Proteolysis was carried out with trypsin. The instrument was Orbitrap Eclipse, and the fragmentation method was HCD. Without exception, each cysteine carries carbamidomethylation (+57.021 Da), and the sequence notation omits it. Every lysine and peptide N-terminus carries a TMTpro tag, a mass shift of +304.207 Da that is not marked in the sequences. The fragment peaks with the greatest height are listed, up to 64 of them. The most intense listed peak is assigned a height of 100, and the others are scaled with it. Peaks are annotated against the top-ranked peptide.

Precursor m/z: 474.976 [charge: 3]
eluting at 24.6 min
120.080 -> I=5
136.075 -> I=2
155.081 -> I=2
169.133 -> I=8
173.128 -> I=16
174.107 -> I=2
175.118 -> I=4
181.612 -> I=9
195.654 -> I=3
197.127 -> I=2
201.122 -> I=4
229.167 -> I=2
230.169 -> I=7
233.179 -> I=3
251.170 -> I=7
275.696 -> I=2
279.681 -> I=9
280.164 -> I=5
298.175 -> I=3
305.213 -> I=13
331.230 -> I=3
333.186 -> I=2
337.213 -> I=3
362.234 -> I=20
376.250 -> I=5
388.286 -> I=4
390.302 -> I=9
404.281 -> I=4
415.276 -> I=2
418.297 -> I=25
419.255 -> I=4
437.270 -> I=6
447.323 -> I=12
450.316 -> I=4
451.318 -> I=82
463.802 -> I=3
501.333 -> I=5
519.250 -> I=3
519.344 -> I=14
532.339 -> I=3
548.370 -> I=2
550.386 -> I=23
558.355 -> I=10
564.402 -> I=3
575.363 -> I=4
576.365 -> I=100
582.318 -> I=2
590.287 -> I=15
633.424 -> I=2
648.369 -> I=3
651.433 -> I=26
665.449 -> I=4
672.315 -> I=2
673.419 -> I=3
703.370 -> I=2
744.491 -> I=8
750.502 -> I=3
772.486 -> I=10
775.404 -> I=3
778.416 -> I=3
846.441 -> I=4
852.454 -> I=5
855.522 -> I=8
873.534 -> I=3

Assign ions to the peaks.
{"y1 +K": 451.318, "y2 +V": 550.386, "y2(2+)": 275.696, "y3 +T": 651.433, "y4 +V": 750.502, "b1 +I": 418.297, "b2 +T": 519.344, "b3 +G": 576.365, "b4 +P": 673.419, "b5 +V": 772.486, "b6 +T": 873.534, "y3-18": 633.424, "y5-18(2+)": 415.276, "b2-18": 501.333, "b3-18": 558.355, "b6-18": 855.522, "a1": 390.302, "a3": 548.370, "a5": 744.491, "GP internal": 155.081, "PV-28 internal": 169.133, "VT-28 internal": 173.128, "PV internal": 197.127, "VT internal": 201.122, "PVT-18 internal": 280.164, "PVT internal": 298.175, "cleaved tag": 305.213}

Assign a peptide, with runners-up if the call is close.
  ITGPVTVK (prob. 0.99)